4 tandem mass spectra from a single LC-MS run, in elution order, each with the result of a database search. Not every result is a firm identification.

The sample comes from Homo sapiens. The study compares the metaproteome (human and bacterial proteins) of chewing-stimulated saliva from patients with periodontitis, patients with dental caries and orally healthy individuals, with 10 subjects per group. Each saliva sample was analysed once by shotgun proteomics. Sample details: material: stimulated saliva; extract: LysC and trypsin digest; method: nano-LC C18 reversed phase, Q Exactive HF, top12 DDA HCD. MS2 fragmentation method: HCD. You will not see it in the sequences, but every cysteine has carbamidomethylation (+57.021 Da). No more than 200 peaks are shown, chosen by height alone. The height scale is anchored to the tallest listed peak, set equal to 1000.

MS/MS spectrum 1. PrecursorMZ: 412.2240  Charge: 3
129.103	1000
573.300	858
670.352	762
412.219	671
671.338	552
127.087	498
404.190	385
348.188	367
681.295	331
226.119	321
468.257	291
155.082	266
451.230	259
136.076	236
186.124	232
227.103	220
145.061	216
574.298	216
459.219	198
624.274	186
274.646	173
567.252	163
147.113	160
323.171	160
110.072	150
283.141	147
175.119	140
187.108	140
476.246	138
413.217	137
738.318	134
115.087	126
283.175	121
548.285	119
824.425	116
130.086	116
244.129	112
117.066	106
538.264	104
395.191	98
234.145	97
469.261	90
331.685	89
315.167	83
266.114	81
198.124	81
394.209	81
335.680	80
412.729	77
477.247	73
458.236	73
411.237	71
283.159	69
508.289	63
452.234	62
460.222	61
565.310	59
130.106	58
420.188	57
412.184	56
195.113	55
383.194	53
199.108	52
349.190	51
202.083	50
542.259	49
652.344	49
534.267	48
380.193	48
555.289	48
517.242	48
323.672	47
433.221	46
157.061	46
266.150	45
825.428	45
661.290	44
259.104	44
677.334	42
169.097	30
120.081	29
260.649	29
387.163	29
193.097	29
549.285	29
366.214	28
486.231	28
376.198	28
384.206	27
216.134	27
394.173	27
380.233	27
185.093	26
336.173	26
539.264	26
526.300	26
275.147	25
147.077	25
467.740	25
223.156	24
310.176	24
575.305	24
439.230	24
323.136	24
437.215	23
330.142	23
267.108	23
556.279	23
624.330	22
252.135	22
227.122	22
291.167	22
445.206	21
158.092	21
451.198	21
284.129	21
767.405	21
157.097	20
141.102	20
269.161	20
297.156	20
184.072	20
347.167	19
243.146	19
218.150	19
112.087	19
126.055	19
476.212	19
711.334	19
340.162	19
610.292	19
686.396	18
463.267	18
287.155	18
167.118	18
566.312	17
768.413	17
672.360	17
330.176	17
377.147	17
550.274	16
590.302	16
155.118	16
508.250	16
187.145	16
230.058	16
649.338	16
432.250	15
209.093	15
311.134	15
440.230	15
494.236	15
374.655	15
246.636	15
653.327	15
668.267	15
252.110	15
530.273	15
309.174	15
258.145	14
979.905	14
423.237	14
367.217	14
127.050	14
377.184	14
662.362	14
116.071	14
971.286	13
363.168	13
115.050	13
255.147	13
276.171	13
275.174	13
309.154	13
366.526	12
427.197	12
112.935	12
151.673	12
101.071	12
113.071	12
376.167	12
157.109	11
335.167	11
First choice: GKPQGPPPQGGSK (prob. 99%)
Peak labels:
  147.113 y1 +K
  234.145 y2 +S
  291.167 y3 +G
  348.188 y4 +G
  476.246 y5 +Q
  573.300 y6 +P
  287.155 y6^2+
  670.352 y7 +P
  335.680 y7^2+
  767.405 y8 +P
  384.206 y8^2+
  824.425 y9 +G
  186.124 b2 +GK
  283.175 b3 +P
  468.257 b5 +QG
  565.310 b6 +P
  283.159 b6^2+
  662.362 b7 +P
  331.685 b7^2+
  129.103 y1-18
  130.086 y1-17
  216.134 y2-18
  330.176 y4-18
  458.236 y5-18
  459.219 y5-17
  555.289 y6-18
  556.279 y6-17
  652.344 y7-18
  653.327 y7-17
  467.740 y10-18^2+
  169.097 b2-17
  266.150 b3-17
  394.209 b4-17
  451.230 b5-17
  226.119 b5-17^2+
  548.285 b6-17
  274.646 b6-17^2+
  323.171 b7-17^2+
  115.050 int. GG
  117.066 int. GS-28
  127.050 int. GS-18
  127.087 int. GP-28
  145.061 int. GS
  155.082 int. GP
  167.118 int. PP-28
  184.072 int. GGS-18
  195.113 int. PP
  202.083 int. GGS
  252.135 int. GPP
  283.141 int. PQG
  330.142 int. QGGS
  340.162 int. PQGG
  349.190 int. GPPP
  380.193 int. PQGP
  411.237 int. KPQG
  427.197 int. PQGGS
  437.215 int. PPQGG
  477.247 int. PQGPP
  534.267 int. PPPQGG
  574.298 int. PQGPPP
  101.071 imm(Q)
  130.106 y1-18 isotope
  275.147 b6-17^2+ isotope
  323.672 b7-17^2+ isotope
  452.234 b5-17 isotope
  460.222 y5-17 isotope
  469.261 b5 isotope
  549.285 b6-17 isotope
  566.312 b6 isotope
  575.305 int. PQGPPP isotope
  768.413 y8 isotope
  825.428 y9 isotope

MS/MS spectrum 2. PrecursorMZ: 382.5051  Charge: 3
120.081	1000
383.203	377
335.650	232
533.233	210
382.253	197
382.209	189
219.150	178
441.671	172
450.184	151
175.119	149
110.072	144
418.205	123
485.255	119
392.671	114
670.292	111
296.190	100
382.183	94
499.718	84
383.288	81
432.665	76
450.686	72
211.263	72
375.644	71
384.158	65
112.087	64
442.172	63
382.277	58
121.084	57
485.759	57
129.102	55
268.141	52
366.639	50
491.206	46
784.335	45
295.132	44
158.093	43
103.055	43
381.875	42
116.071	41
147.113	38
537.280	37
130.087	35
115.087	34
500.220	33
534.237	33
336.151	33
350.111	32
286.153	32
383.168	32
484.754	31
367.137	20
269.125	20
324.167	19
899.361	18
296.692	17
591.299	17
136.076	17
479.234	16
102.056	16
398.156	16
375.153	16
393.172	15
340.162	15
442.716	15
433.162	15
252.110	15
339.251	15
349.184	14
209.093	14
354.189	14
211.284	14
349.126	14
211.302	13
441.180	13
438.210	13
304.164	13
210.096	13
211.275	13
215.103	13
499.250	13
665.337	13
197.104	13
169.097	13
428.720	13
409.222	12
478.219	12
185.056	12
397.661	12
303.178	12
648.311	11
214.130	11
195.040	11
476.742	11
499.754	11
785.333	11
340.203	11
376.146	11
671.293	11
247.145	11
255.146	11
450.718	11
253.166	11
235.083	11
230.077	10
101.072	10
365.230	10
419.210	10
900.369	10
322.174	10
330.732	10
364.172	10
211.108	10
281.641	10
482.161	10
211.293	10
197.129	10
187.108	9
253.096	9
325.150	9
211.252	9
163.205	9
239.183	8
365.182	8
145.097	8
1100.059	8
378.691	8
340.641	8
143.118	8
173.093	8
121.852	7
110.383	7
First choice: FVDNHDN(deam)QR (prob. 60%); FVDNHDNQ(deam)R (prob. 40%)
Peak labels (best match):
  175.119 y1 +R
  303.178 y2 +Q
  418.205 y3 +N(deam)
  533.233 y4 +D
  670.292 y5 +H
  335.650 y5^2+
  784.335 y6 +N
  392.671 y6^2+
  899.361 y7 +D
  450.184 y7^2+
  499.718 y8^2+ +V
  247.145 b2 +FV
  158.093 y1-17
  286.153 y2-17
  384.158 y6-17^2+
  441.180 y7-18^2+
  441.671 y7-17^2+
  491.206 y8-17^2+
  219.150 a2
  187.108 int. VD-28
  215.103 int. VD
  230.077 int. DN
  252.110 int. NH
  253.096 int. HD
  367.137 int. DNH
  482.161 int. DNHD
  101.072 imm(Q)
  110.072 imm(H)
  112.087 imm(R-17)
  120.081 imm(F)
  121.084 imm(F) isotope
  336.151 y5^2+ isotope
  393.172 y6^2+ isotope
  419.210 y3 isotope
  442.172 y7-17^2+ isotope
  450.686 y7^2+ isotope
  500.220 y8^2+ isotope
  534.237 y4 isotope
  671.293 y5 isotope
  785.333 y6 isotope
  900.369 y7 isotope

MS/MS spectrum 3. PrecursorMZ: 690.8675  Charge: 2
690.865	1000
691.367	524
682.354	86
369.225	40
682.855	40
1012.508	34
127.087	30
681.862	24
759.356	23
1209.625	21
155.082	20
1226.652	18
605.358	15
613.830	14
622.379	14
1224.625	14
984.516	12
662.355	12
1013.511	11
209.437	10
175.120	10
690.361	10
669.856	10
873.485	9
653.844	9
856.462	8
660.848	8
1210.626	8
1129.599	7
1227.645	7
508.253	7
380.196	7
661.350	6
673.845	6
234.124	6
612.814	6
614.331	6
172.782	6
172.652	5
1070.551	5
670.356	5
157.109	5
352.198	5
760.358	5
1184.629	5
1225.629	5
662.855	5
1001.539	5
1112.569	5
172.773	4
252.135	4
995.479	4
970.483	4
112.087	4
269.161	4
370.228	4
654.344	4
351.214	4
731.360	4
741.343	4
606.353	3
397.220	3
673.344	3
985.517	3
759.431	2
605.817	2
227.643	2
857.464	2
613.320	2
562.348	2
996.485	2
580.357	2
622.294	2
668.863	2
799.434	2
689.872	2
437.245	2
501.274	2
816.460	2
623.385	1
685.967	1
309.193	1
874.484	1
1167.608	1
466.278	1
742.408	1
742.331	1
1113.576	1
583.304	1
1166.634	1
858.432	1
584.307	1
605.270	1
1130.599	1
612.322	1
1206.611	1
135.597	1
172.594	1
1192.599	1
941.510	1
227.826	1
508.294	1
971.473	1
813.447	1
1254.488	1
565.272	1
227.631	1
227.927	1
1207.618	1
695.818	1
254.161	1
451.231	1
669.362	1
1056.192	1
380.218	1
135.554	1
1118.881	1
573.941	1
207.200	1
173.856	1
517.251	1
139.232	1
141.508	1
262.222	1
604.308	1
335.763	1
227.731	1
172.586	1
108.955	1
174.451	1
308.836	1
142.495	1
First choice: GPPQQGGHPRPPR (prob. 99%)
Peak labels:
  175.120 y1 +R
  369.225 y3 +PP
  622.379 y5 +PR
  759.431 y6 +H
  380.218 y6^2+
  816.460 y7 +G
  873.485 y8 +G
  437.245 y8^2+
  1001.539 y9 +Q
  501.274 y9^2+
  1129.599 y10 +Q
  1226.652 y11 +P
  613.830 y11^2+
  662.355 y12^2+ +P
  155.082 b2 +GP
  252.135 b3 +P
  380.196 b4 +Q
  508.253 b5 +Q
  565.272 b6 +G
  622.294 b7 +G
  759.356 b8 +H
  1012.508 b10 +PR
  1206.611 b12 +PP
  157.109 y1-18
  254.161 y2-18
  351.214 y3-18
  352.198 y3-17
  508.294 y4-17
  605.358 y5-17
  742.408 y6-17
  799.434 y7-17
  856.462 y8-17
  984.516 y9-17
  1112.569 y10-17
  1209.625 y11-17
  653.844 y12-17^2+
  234.124 b3-18
  605.270 b7-17
  741.343 b8-18
  742.331 b8-17
  995.479 b10-17
  127.087 a2
  731.360 a8
  681.862 parent-18^2+
  682.354 parent-17^2+
  690.865 parent^2+
  451.231 int. PPQQ
  112.087 imm(R-17)
  370.228 y3 isotope
  614.331 y11^2+ isotope
  623.385 y5 isotope
  654.344 y12-17^2+ isotope
  662.855 y12^2+ isotope
  682.855 parent-17^2+ isotope
  691.367 parent^2+ isotope
  760.358 b8 isotope
  857.464 y8-17 isotope
  874.484 y8 isotope
  985.517 y9-17 isotope
  996.485 b10-17 isotope
  1013.511 b10 isotope
  1113.576 y10-17 isotope
  1130.599 y10 isotope
  1207.618 b12 isotope
  1210.626 y11-17 isotope
  1227.645 y11 isotope

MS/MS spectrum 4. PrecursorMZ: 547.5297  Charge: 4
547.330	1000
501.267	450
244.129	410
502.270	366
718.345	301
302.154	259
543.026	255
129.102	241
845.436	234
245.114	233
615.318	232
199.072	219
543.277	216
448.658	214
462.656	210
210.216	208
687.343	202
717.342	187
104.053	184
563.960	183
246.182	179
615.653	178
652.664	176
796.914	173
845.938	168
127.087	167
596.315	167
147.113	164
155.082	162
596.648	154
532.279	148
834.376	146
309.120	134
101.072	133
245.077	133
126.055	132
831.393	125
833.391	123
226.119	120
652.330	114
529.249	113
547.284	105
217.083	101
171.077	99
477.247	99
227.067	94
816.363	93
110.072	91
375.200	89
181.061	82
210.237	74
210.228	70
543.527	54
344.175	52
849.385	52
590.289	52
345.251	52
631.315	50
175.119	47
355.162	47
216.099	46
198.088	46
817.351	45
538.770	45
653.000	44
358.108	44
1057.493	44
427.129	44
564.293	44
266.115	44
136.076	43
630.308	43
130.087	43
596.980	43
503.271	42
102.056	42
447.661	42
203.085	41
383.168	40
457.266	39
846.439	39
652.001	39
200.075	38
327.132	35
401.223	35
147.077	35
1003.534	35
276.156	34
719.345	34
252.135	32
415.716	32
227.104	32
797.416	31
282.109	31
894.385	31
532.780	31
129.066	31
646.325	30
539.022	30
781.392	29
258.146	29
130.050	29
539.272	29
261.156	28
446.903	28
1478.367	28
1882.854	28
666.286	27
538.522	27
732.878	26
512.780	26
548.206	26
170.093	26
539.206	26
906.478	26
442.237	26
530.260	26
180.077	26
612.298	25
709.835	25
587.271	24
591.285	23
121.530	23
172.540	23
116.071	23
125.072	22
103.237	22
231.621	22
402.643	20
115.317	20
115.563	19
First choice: QSQGPPPRPGKPEGSPSQGGNK (prob. 99%)
Peak labels:
  147.113 y1 +K
  261.156 y2 +N
  375.200 y4 +GG
  252.135 y5^2+ +Q
  590.289 y6 +S
  687.343 y7 +P
  344.175 y7^2+
  831.393 y9 +GS
  1057.493 y11 +PE
  529.249 y11^2+
  796.914 y16^2+
  845.436 y17^2+ +P
  563.960 y17^3+
  596.315 y18^3+ +P
  615.318 y19^3+ +G
  216.099 b2 +QS
  129.102 y1-18
  130.087 y1-17
  244.129 y2-17
  198.088 b2-18
  199.072 b2-17
  327.132 b3-17
  383.168 b4-18
  415.716 b8-18^2+
  101.072 a1
  543.026 parent-18^4+
  543.277 parent-17^4+
  102.056 imm(E)
  200.075 b2-17 isotope
  543.527 parent-17^4+ isotope
  564.293 y17^3+ isotope
  596.648 y18^3+ isotope
  596.980 y18^3+ 2nd isotope
  615.653 y19^3+ isotope
  797.416 y16^2+ isotope
  845.938 y17^2+ isotope
  846.439 y17^2+ 2nd isotope